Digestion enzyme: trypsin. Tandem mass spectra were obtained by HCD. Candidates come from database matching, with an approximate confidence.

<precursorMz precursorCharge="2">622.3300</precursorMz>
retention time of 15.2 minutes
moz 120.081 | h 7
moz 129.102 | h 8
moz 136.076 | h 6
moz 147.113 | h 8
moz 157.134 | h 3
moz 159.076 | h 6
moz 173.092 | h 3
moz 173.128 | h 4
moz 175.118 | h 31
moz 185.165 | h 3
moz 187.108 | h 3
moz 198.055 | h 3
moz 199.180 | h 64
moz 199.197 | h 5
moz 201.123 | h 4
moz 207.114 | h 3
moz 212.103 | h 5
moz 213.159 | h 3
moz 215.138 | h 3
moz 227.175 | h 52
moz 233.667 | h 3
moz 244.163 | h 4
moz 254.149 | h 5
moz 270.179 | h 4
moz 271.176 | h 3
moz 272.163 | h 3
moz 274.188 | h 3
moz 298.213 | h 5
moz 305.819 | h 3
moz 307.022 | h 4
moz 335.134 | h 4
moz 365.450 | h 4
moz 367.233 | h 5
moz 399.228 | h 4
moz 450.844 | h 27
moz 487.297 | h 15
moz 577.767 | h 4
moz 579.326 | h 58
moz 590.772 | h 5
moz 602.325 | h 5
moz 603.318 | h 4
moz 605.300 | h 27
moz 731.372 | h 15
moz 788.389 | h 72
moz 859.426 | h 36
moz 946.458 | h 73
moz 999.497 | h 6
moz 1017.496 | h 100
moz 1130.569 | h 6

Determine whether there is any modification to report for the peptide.
Yes, the following: deamidation on Q7.

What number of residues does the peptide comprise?
12 amino acid residues.

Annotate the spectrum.
internal AS (159.076), y1+ (175.118), a2+ (199.180), b2+ (227.175), internal LAS-H2O (254.149), internal LAS (272.163), y2+ (274.188), b3+ (298.213), b4-H2O+ (367.233), y4+ (487.297), y5+ (602.325), y6+ (731.372), y7+ (788.389), y8+ (859.426), y9+ (946.458), y10+ (1017.496), y11+ (1130.569)

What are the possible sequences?
LLASAGQ[Deamidated]DNVVR
P(correct): 0.90

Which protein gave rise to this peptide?
WD repeat-containing protein 44 (WDR44, Q5JSH3), residues 525 to 536.

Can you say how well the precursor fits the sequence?
We calculate m/z 622.3357, so the error is -9.1 ppm.

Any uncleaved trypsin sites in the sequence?
None present.

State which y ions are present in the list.
y1, y2, y4, y5, y6, y7, y8, y9, y10 and y11.